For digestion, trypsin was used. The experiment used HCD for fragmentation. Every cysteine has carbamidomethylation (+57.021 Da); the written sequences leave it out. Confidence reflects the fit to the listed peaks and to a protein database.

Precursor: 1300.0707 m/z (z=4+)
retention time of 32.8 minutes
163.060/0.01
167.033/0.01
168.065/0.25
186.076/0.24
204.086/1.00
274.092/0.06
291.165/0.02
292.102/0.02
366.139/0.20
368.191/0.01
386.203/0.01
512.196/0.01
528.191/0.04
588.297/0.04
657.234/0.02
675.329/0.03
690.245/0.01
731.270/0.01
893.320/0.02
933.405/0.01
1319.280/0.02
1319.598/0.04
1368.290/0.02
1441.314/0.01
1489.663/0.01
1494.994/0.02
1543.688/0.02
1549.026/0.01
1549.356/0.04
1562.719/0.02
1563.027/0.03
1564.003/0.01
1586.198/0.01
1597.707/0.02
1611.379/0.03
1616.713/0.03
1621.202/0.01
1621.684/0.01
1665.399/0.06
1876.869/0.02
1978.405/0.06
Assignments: no assignments
Sequence: unknown
Neutral mass: 5196.254 Da